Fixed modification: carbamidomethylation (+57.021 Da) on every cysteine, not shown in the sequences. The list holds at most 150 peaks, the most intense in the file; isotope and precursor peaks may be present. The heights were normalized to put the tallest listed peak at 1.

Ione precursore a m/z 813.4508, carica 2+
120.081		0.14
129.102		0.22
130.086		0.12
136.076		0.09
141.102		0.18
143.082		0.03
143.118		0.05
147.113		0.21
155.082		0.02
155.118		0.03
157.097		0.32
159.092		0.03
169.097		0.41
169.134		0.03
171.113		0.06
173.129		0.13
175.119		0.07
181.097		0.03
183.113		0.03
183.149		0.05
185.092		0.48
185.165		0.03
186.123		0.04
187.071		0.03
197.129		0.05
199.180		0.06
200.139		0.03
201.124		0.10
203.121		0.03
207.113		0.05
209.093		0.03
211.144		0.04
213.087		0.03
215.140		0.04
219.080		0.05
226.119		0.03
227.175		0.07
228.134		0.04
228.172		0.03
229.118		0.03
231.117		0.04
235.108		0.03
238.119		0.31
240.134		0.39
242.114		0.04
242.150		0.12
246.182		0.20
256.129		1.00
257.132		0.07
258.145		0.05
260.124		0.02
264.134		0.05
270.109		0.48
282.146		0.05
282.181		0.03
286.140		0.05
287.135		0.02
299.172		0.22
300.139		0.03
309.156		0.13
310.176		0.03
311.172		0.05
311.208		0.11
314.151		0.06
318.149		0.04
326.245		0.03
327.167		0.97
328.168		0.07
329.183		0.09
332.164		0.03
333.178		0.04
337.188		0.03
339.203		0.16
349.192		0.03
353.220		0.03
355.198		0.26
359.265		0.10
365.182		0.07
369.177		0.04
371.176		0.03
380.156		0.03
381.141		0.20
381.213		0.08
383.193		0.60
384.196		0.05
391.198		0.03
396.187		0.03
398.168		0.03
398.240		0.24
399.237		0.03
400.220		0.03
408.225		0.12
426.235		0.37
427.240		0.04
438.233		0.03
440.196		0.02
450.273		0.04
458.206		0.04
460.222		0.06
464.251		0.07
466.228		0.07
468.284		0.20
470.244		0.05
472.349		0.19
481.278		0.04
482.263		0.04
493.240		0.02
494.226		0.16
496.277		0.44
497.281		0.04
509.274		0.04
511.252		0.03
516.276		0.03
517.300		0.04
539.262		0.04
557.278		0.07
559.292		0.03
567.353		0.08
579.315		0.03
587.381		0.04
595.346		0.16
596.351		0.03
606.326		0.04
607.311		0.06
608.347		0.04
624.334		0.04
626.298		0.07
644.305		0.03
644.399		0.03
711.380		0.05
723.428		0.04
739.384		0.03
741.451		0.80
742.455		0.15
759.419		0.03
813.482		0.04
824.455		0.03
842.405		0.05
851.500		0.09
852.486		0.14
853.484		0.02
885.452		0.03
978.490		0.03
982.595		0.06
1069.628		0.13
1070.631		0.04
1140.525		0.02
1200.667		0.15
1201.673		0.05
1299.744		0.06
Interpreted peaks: 256.129: b3, 327.167: b4, 741.451: y7, 383.193: int(PGDL), 185.092: b2, 270.109: int(PGD), 496.277: int(PGDLI), 169.097: int(PA), 240.134: int(PAA), 426.235: b5, 157.097: a2, 238.119: b3-H2O, 398.240: a5, 299.172: a4, 129.102: y1-H2O, 147.113: y1, 246.182: y2, 472.349: y4, 141.102: int(PA-CO), 595.346: int(PGDLIV), 339.203: int(LQP), 1200.667: y11, 742.455: y7 isotope, 852.486: y8-NH3, 173.129: int(SL-CO), 1069.628: y10, 309.156: b4-H2O, 408.225: b5-H2O, 242.150: int(LQ), 130.086: y1-NH3, 359.265: y3, 201.124: int(SL), 851.500: y8-H2O, 329.183: int(SLQ), 227.175: int(LI), 557.278: b6, 626.298: b7-H2O, 328.168: b4 isotope, 257.132: b3 isotope, 460.222: int(MSLQ), 199.180: int(LI-CO), 1299.744: y12, 982.595: y9, 171.113: int(AV), 1201.673: y11 isotope, 143.118: int(AV-CO), 219.080: int(MS), 311.172: int(SLQ-H2O), 470.244: int(PAAVM), 286.140: int(GDL), 384.196: int(PGDL) isotope, 539.262: b6-H2O, 427.240: b5 isotope, 228.134: a3, 497.281: int(PGDLI) isotope, 231.117: int(VM), 318.149: int(VMS), 1070.631: y10 isotope, 587.381: y5, 229.118: int(DL), 644.399: y6, 885.452: b9, 143.082: int(AA), 739.384: b8-H2O, 596.351: int(PGDLIV) isotope, 183.113: int(SL-H2O), 326.245: int(LIV), 644.305: b7, 228.172: y2-H2O, 203.121: int(VM-CO), 300.139: int(VMS-H2O), 332.164: int(MSL), 226.119: int(QP), 398.168: int(QPGD), 853.484: y8-NH3 isotope, 155.082: int(PG)
Candidate: SPAAVMSLQPGDLIVK
Conf.: firm, 99%
Modifications: none
Calculated mass: 1624.8858 Da
Error: +0.7 ppm
Intensity explained: 76%
Bonds covered: 13 of 15
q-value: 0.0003
Taxon: Treponema denticola

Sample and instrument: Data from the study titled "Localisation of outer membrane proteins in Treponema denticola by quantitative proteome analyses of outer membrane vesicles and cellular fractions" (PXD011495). organism=Treponema denticola ATCC 35405. Sample conditions: strain: ATCC 35405. Protein digestion was performed with trypsin. Run on Q Exactive, fragmented with HCD.